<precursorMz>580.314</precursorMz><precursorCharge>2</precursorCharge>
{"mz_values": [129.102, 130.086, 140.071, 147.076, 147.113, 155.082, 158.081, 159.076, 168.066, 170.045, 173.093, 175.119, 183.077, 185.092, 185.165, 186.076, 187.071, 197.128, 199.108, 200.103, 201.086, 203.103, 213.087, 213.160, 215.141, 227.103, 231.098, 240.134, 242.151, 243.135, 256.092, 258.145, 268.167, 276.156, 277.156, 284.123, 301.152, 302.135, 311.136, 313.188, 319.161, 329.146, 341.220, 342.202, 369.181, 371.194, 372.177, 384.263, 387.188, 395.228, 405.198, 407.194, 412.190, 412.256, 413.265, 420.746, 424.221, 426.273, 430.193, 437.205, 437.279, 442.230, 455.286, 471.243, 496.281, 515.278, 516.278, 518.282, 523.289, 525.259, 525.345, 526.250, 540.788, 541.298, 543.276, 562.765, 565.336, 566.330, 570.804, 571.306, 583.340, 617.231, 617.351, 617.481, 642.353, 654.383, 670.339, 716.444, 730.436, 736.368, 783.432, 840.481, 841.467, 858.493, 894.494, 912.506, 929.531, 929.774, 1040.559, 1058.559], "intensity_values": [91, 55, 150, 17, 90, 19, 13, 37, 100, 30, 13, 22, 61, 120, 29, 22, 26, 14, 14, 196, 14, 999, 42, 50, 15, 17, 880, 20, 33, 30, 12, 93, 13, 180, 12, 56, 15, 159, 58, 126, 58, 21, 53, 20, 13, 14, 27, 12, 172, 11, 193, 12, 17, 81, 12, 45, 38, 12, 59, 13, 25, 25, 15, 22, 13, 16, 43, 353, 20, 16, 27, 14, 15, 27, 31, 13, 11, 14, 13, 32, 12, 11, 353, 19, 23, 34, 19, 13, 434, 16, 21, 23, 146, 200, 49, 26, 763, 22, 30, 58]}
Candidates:
  TEAQLVIEEK [very high, 99%]
Molecular formula: C50H86N12O19
Intensity explained: 82%
Backbone bonds with an ion: 8 of 9
From protein: Troponin T (RvY_02526, A0A1D1UKS4)
Residues: 36-45
What each peak is: 129.102 y1-H2O, 130.086 y1-NH3, 147.113 y1, 173.093 EA-CO internal, 183.077 EA-H2O internal, 185.165 LV-CO internal, 200.103 AQ internal, 201.086 EA internal, 203.103 a2, 213.087 b2-H2O, 213.160 LV internal, 215.141 IE-CO internal, 231.098 b2, 242.151 QL internal, 243.135 IE internal, 258.145 y2-H2O, 276.156 y2, 284.123 b3-H2O, 302.135 b3, 311.136 EAQ-H2O internal, 313.188 AQL internal, 329.146 EAQ internal, 341.220 QLV internal, 342.202 VIE internal, 372.177 IEE internal, 387.188 y3-H2O, 405.198 y3, 412.256 AQLV internal, 420.746 y7-H2O++, 430.193 b4, 442.230 EAQL internal, 455.286 LVIE internal, 471.243 VIEE internal, 518.282 y4, 526.250 b5-NH3, 543.276 b5, 571.306 p-H2O++, 617.351 y5, 642.353 b6, 730.436 y6, 840.481 y7-H2O, 841.467 y7-NH3, 858.493 y7, 912.506 y8-NH3, 929.531 y8, 1040.559 y9-H2O

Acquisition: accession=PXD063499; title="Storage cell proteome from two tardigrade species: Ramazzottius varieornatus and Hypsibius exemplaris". Organisms in this study: Ramazzottius varieornatus and Hypsibius exemplaris. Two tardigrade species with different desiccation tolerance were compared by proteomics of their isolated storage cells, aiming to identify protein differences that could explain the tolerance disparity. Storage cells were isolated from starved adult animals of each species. Proteins were digested with trypsin. Mass spectrometer: Orbitrap Exploris 480. Fragmentation method: HCD.